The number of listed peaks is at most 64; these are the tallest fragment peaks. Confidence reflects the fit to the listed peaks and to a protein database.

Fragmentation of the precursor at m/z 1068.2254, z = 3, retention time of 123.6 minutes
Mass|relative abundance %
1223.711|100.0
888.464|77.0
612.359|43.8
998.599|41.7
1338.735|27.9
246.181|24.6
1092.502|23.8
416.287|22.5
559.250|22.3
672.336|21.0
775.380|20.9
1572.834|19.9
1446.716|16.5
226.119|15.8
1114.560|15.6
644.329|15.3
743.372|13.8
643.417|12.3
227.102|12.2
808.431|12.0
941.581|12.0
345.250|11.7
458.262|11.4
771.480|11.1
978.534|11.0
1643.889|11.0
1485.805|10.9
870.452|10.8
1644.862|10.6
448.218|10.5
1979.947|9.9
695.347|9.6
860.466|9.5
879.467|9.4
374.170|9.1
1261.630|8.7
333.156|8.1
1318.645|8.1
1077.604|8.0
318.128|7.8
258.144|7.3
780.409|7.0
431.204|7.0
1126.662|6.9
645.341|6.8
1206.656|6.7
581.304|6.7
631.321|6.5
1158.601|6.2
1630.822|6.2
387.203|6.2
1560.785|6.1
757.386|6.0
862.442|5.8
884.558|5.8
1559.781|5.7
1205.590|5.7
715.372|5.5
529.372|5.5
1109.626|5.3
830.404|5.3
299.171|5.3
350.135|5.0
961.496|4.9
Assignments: 226.119 int. PQ; 227.102 int. PE; 246.181 y2; 258.144 b2; 299.171 int. GQL; 318.128 int. WM; 333.156 int. FGQ; 345.250 y3; 350.135 int. SFD; 374.170 int. PEF; 387.203 int. TVW; 416.287 y4; 458.262 b4; 529.372 y5; 559.250 int. PEFGQ; 581.304 int. PQGGLQ; 612.359 y12^2; 631.321 b10^2; 643.417 y6; 644.329 b5; 672.336 int. PEFGQL; 771.480 y7; 775.380 b6; 780.409 b13^2; 860.466 a7; 870.452 b7-H2O; 884.558 y8; 888.464 b7; 941.581 y9; 998.599 y10; 1109.626 y11-NH3; 1114.560 b9; 1126.662 y11; 1223.711 y12; 1261.630 b10; 1318.645 b11; 1338.735 y13; 1446.716 b12; 1485.805 y14; 1559.781 b13; 1560.785 b13 13C; 1572.834 y15; 1630.822 b14; 1643.889 y16; 1979.947 b17
Top hit: KETVWMLPEFGQLASFDPQGGLQNIAVVK - 0.99
Molecular formula: C147H228N36O42S
Calculated monoisotopic mass: 3201.6533 Da
Backbone bonds with an ion: 24 of 28
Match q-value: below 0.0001
Protein match: H-2 class II histocompatibility antigen, A-B alpha chain (H2-Aa, P14434)
Species: Mus musculus

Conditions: Organism: Mus musculus. Proteolysis: trypsin. Measured on Orbitrap Exploris 480 (HCD).